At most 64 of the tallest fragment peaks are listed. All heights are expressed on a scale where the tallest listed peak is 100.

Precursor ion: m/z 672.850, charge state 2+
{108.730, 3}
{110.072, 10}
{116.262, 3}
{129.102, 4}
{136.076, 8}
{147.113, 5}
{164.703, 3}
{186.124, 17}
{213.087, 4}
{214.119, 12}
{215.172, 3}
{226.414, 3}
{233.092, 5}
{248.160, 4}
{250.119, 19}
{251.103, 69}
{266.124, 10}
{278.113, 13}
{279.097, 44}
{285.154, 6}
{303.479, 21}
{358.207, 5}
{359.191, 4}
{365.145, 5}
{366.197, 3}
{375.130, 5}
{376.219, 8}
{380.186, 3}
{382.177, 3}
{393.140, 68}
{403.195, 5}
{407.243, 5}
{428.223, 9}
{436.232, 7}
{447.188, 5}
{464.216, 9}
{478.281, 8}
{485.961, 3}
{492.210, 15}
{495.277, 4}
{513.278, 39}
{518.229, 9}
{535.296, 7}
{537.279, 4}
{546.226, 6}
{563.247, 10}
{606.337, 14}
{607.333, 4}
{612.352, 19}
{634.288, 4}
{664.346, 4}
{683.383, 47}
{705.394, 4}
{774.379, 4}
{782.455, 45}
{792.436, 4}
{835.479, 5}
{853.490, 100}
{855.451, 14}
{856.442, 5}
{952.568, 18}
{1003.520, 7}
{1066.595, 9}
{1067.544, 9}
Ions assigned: y1 +K = 147.113 | y2 +T = 248.160 | y3 +Q = 376.219 | y4 +H = 513.278 | y5 +V = 612.352 | y6 +A = 683.383 | y7 +V = 782.455 | y8 +A = 853.490 | y9 +V = 952.568 | y10 +N = 1066.595 | b2 +DY = 279.097 | b3 +N = 393.140 | b4 +V = 492.210 | b5 +A = 563.247 | y1-H2O = 129.102 | y3-H2O = 358.207 | y3-NH3 = 359.191 | y8-H2O = 835.479 | y11-H2O^2 = 606.337 | b3-H2O = 375.130 | b5-NH3 = 546.226 | a2 = 251.103 | a3 = 365.145 | a4 = 464.216 | int NV-CO = 186.124 | int NV = 214.119 | int YN-CO = 250.119 | int HQ = 266.124 | int YN = 278.113 | int NVA = 285.154 | int VAVH = 407.243 | int AVHQ = 436.232 | imm(H) = 110.072 | imm(Y) = 136.076
Likeliest peptide: DYNVAVAVHQTK, probability 99%
Mods: none | Chemical formula: C59H93N17O19 | Calculated mass: 1343.6834 Da | Share of listed intensity explained: 80% | Bonds covered: 10 of 11 | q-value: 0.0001

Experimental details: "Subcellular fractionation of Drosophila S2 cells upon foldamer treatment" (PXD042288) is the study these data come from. The sample was prepared from Drosophila melanogaster. The sample: material: cultured cells; medium: Schneider's Drosophila medium; time: 48 h. Proteolysis: trypsin. Precursors were fragmented using HCD; instrument: Q Exactive HF.